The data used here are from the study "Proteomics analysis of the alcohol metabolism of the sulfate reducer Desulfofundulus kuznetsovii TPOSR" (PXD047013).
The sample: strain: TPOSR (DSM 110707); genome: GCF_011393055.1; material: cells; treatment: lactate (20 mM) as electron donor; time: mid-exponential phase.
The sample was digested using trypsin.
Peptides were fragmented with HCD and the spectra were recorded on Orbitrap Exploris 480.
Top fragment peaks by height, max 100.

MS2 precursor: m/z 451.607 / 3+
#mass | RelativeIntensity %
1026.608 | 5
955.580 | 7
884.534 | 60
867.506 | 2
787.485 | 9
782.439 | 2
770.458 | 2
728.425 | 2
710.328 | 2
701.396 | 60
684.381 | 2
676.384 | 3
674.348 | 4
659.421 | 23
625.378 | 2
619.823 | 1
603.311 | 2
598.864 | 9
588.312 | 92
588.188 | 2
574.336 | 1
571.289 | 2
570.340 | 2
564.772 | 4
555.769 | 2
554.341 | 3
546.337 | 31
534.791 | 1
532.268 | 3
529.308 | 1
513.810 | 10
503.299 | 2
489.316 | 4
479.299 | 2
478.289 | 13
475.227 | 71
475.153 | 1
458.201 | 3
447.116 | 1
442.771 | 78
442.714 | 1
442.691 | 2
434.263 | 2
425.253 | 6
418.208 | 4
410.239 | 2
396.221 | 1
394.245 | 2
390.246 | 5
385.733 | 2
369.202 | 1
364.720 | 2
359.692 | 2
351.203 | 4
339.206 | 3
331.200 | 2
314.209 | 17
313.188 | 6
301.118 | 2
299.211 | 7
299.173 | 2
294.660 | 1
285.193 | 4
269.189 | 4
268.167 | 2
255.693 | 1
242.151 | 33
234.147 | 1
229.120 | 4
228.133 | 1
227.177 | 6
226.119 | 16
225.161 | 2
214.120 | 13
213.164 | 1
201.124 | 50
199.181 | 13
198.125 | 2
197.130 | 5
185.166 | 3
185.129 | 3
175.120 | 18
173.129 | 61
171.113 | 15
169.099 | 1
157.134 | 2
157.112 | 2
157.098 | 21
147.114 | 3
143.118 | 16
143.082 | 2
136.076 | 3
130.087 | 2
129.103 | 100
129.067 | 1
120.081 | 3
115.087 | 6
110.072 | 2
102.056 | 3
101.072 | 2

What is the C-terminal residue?
Arginine (R).

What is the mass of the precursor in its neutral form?
Taking the proton mass 1.00728 off the m/z and then multiplying by 3 gives 1351.799 Da.

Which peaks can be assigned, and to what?
101.072 is immonium Q | 115.087 is internal AA-CO | 129.103 is a2 | 143.082 is internal AA | 143.118 is internal GL-CO | 157.098 is b2 | 157.134 is internal LA-CO | 169.099 is internal AP | 171.113 is internal GL | 175.120 is y1 | 185.129 is internal LA | 198.125 is internal PQ-CO | 214.120 is b3 | 226.119 is internal PQ | 242.151 is internal QI | 299.173 is internal QIG | 313.188 is internal GLAA | 339.206 is internal PQI | 385.733 is y7-NH3^2+ | 390.246 is y3 | 394.245 is y7^2+ | 410.239 is internal APQI | 442.771 is y8^2+ | 478.289 is y9^2+ | 489.316 is y4 | 513.810 is y10^2+ | 529.308 is y5-NH3 | 546.337 is y5 | 598.864 is y12^2+ | 659.421 is y6 | 676.384 is b8-H2O | 770.458 is y7-NH3 | 787.485 is y7 | 867.506 is y8-NH3 | 884.534 is y8 | 955.580 is y9 | 1026.608 is y10

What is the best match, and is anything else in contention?
GVGLAAPQIGVSKR
Posterior probability: 0.99

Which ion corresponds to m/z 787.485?
The peak at m/z 787.485 is the ion y7, which here means the last 7 residues (QIGVSKR), charge 1+.

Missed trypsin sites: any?
Uncut after K13; total 1.